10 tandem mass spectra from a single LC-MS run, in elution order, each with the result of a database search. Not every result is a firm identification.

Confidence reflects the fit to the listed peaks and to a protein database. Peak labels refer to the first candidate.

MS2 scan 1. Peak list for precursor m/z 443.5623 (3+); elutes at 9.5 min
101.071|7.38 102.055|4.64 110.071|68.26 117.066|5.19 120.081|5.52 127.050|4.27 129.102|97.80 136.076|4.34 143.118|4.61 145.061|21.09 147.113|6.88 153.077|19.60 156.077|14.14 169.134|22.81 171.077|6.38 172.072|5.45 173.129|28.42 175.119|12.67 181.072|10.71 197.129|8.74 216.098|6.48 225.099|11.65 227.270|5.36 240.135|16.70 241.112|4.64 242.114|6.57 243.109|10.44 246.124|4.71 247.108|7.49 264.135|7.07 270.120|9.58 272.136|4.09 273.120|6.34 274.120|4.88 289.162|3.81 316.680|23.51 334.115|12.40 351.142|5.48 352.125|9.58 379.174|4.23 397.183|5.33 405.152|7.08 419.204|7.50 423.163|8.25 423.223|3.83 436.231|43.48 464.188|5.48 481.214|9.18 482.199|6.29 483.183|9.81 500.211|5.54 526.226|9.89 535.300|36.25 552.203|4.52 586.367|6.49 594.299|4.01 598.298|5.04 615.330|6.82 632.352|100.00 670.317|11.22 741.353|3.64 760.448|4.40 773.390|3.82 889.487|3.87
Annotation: 632.35 y5; 110.07 Imm-H; 436.23 y3; 535.30 y4; 316.68 y5++; 169.13 internal PV-CO; 153.08 a1; 175.12 y1; 181.07 b1; 197.13 internal PV; 419.20 y3-NH3; 615.33 y5-NH3; 120.08 Imm-F; 351.14 b3-H2O; 102.06 Imm-E; 760.45 y6; 272.14 y2-NH3; 889.49 y7; 289.16 y2
Likeliest peptide: [Carbamyl]-HSTAEKPVFNR
ID confidence: possible, 45%
Not ruled out: HSTAEK[Carbamyl]PVFNR - unlikely, 35%
Same sequence; the site is what is uncertain.

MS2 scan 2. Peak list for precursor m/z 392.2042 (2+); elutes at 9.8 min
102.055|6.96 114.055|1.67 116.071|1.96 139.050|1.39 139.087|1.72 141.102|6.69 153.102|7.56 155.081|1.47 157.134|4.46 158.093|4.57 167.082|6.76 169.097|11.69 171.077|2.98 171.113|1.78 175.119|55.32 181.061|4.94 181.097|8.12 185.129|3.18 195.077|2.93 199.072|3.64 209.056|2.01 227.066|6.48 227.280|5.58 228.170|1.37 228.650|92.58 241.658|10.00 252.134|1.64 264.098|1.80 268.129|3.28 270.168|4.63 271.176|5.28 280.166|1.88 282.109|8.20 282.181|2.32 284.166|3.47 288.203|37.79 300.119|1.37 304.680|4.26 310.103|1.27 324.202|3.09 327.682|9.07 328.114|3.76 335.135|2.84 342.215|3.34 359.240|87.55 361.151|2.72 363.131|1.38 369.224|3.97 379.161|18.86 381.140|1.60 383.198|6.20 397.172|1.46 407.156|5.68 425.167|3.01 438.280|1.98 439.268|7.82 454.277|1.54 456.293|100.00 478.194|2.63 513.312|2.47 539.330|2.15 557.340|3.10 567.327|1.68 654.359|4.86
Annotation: 456.29 y4; 228.65 y4++; 359.24 y3; 175.12 y1; 288.20 y2; 169.10 internal PA; 327.68 y6++; 439.27 y4-NH3; 102.06 a1; 141.10 internal PA-CO; 227.07 b2; 383.20 p-H2O++; 407.16 b4-H2O; 271.18 y2-NH3; 654.36 y6; 270.17 y5-H2O++; 158.09 y1-NH3; 157.13 internal AI-CO; 328.11 b3; 199.07 a2; 342.22 y3-NH3; 185.13 internal AI; 557.34 y5; 425.17 b4; 478.19 b5-H2O; 282.18 internal PAI; 539.33 y5-H2O; 209.06 b2-H2O; 438.28 y4-H2O; 397.17 a4; 300.12 a3; 310.10 b3-H2O
Likeliest peptide: ED[Dehydrated]TPAIR
ID confidence: likely, 75%
Not ruled out: E[Dehydrated]DTPAIR - unlikely, 10%; EDT[Dehydrated]PAIR - unlikely, 5%
Same sequence; the site is what is uncertain.

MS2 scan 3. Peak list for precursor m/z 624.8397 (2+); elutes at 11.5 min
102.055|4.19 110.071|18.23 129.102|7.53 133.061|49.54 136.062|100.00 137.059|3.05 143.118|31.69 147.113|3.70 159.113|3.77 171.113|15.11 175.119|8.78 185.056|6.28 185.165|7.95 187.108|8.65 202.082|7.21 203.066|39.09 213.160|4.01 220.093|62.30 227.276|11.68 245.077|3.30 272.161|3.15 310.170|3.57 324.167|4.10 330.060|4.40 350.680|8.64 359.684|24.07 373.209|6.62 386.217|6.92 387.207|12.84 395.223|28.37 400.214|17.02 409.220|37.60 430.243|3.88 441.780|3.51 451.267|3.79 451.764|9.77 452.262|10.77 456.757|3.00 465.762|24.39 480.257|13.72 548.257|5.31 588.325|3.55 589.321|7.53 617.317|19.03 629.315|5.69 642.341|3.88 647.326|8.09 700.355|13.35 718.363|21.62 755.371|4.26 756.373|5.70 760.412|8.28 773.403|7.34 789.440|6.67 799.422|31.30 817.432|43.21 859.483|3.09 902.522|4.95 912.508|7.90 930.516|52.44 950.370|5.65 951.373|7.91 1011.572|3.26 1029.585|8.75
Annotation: 220.09 y2; 930.52 b9; 133.06 y1; 817.43 b8; 203.07 y2-NH3; 409.22 b8++; 143.12 a2; 799.42 b8-H2O; 465.76 b9++; 359.68 b7++; 718.36 b7; 617.32 b6; 110.07 Imm-H; 400.21 b8-H2O++; 171.11 b2; 480.26 b5; 700.36 b7-H2O; 452.26 a5; 1029.59 b10; 187.11 internal VS; 350.68 b7-H2O++; 185.17 internal VL-CO; 912.51 b9-H2O; 589.32 y11++; 202.08 y2-H2O; 789.44 a8; 902.52 a9; 213.16 internal VL; 451.27 internal HTVL; 159.11 internal VS-CO; 1011.57 b10-H2O; 272.16 b3; 456.76 b9-H2O++
Likeliest peptide: AVTAHHTVLVSN
ID confidence: confident, 99%
Not ruled out: -
Cleavage: one end was not made by the enzyme

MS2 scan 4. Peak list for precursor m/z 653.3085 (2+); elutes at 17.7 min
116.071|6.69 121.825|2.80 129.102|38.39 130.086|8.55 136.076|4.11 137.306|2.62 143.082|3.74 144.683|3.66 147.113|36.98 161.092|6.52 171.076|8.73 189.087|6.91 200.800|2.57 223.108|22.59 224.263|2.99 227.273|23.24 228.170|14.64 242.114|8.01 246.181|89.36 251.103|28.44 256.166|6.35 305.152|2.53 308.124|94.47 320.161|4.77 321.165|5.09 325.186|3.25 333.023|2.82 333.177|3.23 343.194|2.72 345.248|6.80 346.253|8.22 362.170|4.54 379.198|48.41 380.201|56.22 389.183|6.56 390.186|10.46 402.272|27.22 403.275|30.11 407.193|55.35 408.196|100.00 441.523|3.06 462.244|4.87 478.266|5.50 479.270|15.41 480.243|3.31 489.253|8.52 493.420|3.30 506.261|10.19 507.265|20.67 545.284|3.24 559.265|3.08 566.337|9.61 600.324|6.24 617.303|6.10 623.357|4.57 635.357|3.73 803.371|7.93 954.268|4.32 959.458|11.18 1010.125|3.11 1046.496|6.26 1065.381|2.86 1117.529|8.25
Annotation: 129.10 y1-H2O; 147.11 y1; 959.46 y9; 171.08 b2-H2O; 130.09 y1-NH3; 1117.53 y11; 242.11 b3-H2O; 803.37 y7; 189.09 b2; 161.09 a2; 1046.50 y10; 617.30 y5; 480.24 y4; 333.18 y3; 559.27 y11++
Likeliest peptide: STASGVGEHFADK
ID confidence: probable, 90%
Not ruled out: -
Cleavage: one end was not made by the enzyme

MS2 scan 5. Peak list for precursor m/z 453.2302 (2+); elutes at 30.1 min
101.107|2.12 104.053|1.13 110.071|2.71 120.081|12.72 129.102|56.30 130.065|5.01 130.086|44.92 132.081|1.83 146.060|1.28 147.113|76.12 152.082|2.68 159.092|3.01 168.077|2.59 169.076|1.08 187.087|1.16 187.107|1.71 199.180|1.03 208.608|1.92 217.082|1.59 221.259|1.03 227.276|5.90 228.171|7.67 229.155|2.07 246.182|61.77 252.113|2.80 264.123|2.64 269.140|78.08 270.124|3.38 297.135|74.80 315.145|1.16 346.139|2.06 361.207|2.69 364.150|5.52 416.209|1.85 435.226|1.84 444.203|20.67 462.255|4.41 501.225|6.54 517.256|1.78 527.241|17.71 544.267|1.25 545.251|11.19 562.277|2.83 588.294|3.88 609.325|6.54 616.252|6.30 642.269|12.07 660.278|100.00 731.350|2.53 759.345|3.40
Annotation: -
Likeliest peptide: unknown

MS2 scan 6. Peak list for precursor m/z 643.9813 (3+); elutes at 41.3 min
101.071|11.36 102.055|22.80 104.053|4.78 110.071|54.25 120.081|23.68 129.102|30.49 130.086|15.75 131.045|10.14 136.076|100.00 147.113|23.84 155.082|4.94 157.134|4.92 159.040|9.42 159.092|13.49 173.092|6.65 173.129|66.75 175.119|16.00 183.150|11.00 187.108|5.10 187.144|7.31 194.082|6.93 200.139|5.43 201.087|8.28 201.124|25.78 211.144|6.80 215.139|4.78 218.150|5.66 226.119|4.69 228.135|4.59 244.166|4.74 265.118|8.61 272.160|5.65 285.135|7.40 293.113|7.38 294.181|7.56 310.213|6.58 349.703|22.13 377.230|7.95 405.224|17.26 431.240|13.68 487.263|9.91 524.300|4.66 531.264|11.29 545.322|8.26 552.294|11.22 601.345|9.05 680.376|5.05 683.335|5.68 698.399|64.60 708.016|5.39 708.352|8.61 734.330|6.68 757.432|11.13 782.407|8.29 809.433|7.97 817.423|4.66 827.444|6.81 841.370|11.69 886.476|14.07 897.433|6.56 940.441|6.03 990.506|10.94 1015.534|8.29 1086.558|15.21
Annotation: 136.08 Imm-Y; 698.40 y6; 110.07 Imm-H; 129.10 y1-H2O; 147.11 y1; 120.08 Imm-F; 102.06 Imm-E; 349.70 y6++; 405.22 y7-H2O++; 130.09 y1-NH3; 431.24 y3; 841.37 b7; 552.29 internal PGLHF; 183.15 internal PL-CO; 990.51 y8; 131.05 a1; 159.04 b1; 601.35 y5; 265.12 internal YE-CO; 809.43 y7-H2O; 294.18 y2; 285.14 internal HF; 293.11 internal YE; 827.44 y7; 211.14 internal PL; 310.21 internal PLV; 940.44 b8; 155.08 internal PG
Likeliest peptide: [Carbamyl]-DDDNKPLVYEPGLHFK
ID confidence: likely, 75%
Not ruled out: -

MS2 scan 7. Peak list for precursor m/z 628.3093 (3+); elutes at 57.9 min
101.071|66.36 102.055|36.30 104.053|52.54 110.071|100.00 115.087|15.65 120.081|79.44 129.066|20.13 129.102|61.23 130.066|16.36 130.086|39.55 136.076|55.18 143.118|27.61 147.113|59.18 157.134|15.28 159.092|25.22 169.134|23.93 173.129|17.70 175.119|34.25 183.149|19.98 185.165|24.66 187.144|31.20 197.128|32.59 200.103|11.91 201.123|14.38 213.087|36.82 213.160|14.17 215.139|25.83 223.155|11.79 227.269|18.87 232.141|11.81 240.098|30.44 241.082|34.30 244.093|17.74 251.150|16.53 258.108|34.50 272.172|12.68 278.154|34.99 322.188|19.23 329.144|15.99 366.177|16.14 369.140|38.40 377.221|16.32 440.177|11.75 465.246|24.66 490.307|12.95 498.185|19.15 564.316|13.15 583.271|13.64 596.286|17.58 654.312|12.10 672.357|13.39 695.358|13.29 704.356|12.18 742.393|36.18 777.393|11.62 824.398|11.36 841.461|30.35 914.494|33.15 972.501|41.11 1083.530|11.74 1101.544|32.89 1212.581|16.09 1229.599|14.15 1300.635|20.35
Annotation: 110.07 Imm-H; 101.07 Imm-Q; 129.10 y1-H2O; 147.11 y1; 104.05 Imm-M; 972.50 y8; 130.09 y1-NH3; 369.14 internal E[Dehydrated]QE; 102.06 Imm-E; 742.39 y6; 278.15 y2; 1101.54 y9; 197.13 b2-H2O; 187.14 a2; 841.46 y7; 215.14 b2; 465.25 internal VDHL; 1300.64 y11; 377.22 y3; 366.18 internal DHL; 1212.58 y10-NH3; 329.14 internal QEA; 1229.60 y10; 583.27 b5; 490.31 y4; 654.31 b6; 440.18 internal E[Dehydrated]QEA; 1083.53 y9-H2O
Likeliest peptide: ITE[Dehydrated]QEAQEMVDHLVMK
ID confidence: possible, 40%
Not ruled out: ITEQE[Dehydrated]AQEMVDHLVMK - possible, 40%; IT[Dehydrated]EQEAQEMVDHLVMK - unlikely, 5%
Same sequence; the site is what is uncertain.

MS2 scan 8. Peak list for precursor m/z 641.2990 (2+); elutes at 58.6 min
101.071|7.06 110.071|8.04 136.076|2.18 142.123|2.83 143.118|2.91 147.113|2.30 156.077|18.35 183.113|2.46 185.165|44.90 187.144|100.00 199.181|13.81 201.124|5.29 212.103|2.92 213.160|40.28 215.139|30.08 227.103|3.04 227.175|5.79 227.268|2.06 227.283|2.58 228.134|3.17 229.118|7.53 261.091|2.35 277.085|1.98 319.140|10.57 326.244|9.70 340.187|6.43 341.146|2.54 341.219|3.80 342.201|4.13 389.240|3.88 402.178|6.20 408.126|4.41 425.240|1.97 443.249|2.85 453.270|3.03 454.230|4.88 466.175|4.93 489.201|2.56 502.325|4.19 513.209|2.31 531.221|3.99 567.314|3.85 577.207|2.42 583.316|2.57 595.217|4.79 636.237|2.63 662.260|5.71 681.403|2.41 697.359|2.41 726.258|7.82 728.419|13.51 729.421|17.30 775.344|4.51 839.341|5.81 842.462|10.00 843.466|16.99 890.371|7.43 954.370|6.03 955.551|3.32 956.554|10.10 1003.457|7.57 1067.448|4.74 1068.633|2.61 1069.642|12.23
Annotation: 187.14 a2; 215.14 b2; 156.08 y1; 319.14 y2; 110.07 Imm-H; 726.26 y5; 1003.46 y8-CH4SO; 890.37 y7-CH4SO; 402.18 y3-CH4SO; 954.37 y7; 839.34 y6; 662.26 y5-CH4SO; 466.18 y3; 595.22 y4; 1067.45 y8; 775.34 y6-CH4SO; 408.13 internal MEM[Oxidation]; 342.20 internal IID; 531.22 y4-CH4SO; 443.25 b4; 489.20 internal DIME; 577.21 y4-H2O; 136.08 Imm-Y; 425.24 b4-H2O
Likeliest peptide: TIIDIMEM[Oxidation]YH
ID confidence: confident, 99%
Not ruled out: -
Cleavage: one end was not made by the enzyme

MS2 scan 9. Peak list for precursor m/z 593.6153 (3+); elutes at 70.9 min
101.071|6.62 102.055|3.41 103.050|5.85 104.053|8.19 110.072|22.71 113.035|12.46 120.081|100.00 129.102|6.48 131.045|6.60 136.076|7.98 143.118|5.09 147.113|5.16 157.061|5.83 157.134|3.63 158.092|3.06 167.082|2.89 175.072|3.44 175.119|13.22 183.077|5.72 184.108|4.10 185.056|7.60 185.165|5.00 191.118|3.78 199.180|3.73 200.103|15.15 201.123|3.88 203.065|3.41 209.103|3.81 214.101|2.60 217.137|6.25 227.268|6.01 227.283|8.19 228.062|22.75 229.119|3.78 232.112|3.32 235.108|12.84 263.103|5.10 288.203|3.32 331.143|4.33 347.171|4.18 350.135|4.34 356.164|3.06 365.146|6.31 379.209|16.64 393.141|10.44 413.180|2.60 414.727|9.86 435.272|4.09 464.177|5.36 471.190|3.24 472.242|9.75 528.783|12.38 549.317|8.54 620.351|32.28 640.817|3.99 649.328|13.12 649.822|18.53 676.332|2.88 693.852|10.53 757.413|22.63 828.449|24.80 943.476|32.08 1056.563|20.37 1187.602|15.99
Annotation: 120.08 Imm-F; 620.35 y5; 943.48 y8; 828.45 y7; 228.06 b2-H2O; 110.07 Imm-H; 757.41 y6; 1056.56 y9; 649.82 y11-NH3++; 379.21 y6++; 1187.60 y10; 200.10 internal AQ; 175.12 y1; 649.33 y11-H2O++; 235.11 internal DF-CO; 528.78 y9++; 693.85 y12++; 393.14 b3; 414.73 y7++; 472.24 y8++; 549.32 y4; 104.05 Imm-M; 101.07 Imm-Q; 131.05 b1; 365.15 a3; 103.05 a1; 464.18 b4; 263.10 internal DF; 331.14 internal AQM; 347.17 internal FAQ; 435.27 y3; 201.12 internal LD-CO; 209.10 internal AH; 229.12 internal LD; 288.20 y2; 158.09 y1-NH3
Likeliest peptide: [Carbamyl]-SDFAQMLDAHANFLR
ID confidence: probable, 90%
Not ruled out: -

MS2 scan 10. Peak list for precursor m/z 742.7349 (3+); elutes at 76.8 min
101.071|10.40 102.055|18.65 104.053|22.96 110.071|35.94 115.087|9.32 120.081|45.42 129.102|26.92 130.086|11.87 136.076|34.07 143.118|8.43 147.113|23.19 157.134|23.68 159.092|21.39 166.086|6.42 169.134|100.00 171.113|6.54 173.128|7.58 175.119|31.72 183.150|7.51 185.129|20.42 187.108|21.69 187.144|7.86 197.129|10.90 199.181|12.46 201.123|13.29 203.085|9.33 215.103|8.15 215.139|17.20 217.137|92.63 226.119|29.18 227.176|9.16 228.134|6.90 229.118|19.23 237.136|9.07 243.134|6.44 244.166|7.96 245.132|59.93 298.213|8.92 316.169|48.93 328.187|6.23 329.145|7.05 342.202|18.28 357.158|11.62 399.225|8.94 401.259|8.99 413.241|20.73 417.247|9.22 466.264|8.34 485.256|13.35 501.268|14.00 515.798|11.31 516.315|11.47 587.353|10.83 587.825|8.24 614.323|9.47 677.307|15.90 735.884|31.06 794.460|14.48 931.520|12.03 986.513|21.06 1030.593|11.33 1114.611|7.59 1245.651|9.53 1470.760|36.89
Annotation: 217.14 a2; 245.13 b2; 316.17 b3; 120.08 Imm-F; 1470.76 y13; 110.07 Imm-H; 735.88 y13++; 104.05 Imm-M; 986.51 y9; 413.24 internal ALID; 342.20 internal LID; 677.31 y6; 485.26 internal PQMK; 357.16 internal PQM; 101.07 Imm-Q; 1245.65 y11; 614.32 y11-H2O++; 298.21 internal ALI; 1114.61 y10; 166.09 y1; 328.19 internal IDV
Likeliest peptide: LMALIDVPQMKPLVHVSGMF
ID confidence: probable, 90%
Not ruled out: -
Cleavage: one end was not made by the enzyme

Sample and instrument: Digestion enzyme: trypsin. How were the ions fragmented? By HCD.